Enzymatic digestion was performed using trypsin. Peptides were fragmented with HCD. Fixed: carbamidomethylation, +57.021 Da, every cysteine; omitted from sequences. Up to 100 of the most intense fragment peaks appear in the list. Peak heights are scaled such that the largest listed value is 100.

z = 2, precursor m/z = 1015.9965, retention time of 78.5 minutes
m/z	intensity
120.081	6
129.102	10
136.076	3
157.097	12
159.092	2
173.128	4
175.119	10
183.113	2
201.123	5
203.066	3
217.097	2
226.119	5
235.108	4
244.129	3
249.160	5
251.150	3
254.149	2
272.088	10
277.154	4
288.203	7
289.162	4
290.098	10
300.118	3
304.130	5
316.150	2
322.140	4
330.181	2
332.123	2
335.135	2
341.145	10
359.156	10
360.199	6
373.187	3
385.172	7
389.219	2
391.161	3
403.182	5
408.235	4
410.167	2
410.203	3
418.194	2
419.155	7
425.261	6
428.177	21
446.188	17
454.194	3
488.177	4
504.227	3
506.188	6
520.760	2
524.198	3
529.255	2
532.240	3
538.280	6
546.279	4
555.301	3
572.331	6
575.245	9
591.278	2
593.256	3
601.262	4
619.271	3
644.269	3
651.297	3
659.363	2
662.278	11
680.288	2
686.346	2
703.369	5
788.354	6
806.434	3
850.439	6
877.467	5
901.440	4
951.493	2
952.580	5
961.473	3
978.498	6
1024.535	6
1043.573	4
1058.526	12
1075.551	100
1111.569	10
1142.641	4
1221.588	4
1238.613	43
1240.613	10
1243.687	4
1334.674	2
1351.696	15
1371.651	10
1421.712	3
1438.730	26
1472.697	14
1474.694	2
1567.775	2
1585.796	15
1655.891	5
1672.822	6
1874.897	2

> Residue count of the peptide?
Residues: 16.

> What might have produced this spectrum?
(+43.01)-LSDSFSLYPQFMFHLR
How sure: secure, 99%

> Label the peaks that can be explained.
* 1075.551 = y8
* 1238.613 = y9
* 1438.730 = y11
* 428.177 = b4-H2O
* 446.188 = b4
* 1351.696 = y10
* 1585.796 = y12
* 1058.526 = y8-NH3
* 157.097 = b1
* 662.278 = b6-H2O
* 290.098 = int(SDS)
* 175.119 = y1
* 129.102 = a1
* 341.145 = b3-H2O
* 272.088 = int(SDS-H2O)
* 359.156 = b3
* 575.245 = b5-H2O
* 288.203 = y2
* 572.331 = y4
* 850.439 = y6
* 1672.822 = y13
* 120.081 = imm F
* 978.498 = y7
* 538.280 = y8²⁺
* 425.261 = y3
* 788.354 = int(PQFMFH)
* 304.130 = int(SFS-H2O)
* 249.160 = int(LY-CO)
* 201.123 = int(SL)
* 226.119 = b2-H2O
* 703.369 = y5
* 235.108 = int(SF)
* 173.128 = int(SL-CO)
* 408.235 = y3-NH3
* 1221.588 = y9-NH3
* 277.154 = int(LY)
* 322.140 = int(SFS)
* 373.187 = int(PQF)
* 651.297 = int(PQFMF)
* 244.129 = b2
* 136.076 = imm Y
* 1421.712 = y11-NH3
* 555.301 = y4-NH3
* 203.066 = int(SD)
* 504.227 = int(PQFM)
* 251.150 = int(HL)
* 593.256 = b5
* 961.473 = y7-NH3
* 1334.674 = y10-NH3
* 418.194 = a4
* 680.288 = b6
* 529.255 = int(MFHL)
* 183.113 = int(SL-H2O)
* 1874.897 = y15
* 686.346 = y5-NH3
* 217.097 = int(SF-H2O)
* 1567.775 = y12-H2O

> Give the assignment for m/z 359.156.
The identity of the m/z 359.156 peak is b3: the first 3 residues (LSD), charge 1+.